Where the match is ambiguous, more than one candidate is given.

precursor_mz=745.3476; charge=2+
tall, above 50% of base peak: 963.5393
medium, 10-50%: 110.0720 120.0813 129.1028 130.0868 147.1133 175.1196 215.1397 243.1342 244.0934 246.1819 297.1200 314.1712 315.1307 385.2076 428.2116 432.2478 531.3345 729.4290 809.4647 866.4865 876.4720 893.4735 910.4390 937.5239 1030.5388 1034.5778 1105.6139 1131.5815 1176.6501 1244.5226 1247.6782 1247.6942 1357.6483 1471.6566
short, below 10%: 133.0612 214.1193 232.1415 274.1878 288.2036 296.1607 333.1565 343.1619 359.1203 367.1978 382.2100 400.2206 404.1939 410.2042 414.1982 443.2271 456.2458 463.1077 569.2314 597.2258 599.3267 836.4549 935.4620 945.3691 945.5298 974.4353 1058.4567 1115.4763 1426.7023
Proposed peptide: DQDTHGGSFLGEVK [secure]
Modified residues: none
Molecular formula: C63H96N18O24
Theoretical neutral mass: 1488.6845 Da
Mass error: -2.6 ppm
Source protein: ABC-2 family transporter protein (SRIMR7_32620, A0ABY3ZAV4)
Residues: 13-26
Species: Streptomyces rimosus
Assigned peaks: {"147.11": "y1 +K", "246.18": "y2 +V", "432.25": "y4 +GE", "836.45": "y8", "893.47": "y9 +G", "1030.54": "y10 +H", "1131.58": "y11 +T", "244.09": "b2 +DQ", "359.12": "b3 +D", "597.23": "b5 +TH", "945.37": "b9", "1058.46": "b10 +L", "1115.48": "b11 +G", "1244.52": "b12 +E", "129.10": "y1-18", "130.09": "y1-17", "1357.65": "y13-17", "569.23": "a5", "110.07": "immonium H", "120.08": "immonium F"}

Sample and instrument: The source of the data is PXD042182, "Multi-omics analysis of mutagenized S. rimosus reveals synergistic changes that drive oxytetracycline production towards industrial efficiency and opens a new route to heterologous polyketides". The sample comes from Streptomyces rimosus subsp. rimosus. Proteins were digested with trypsin. These spectra were measured on Q Exactive HF. The peak lists were processed by MaxQuant, which moves fragments of known charge to their 1+ m/z.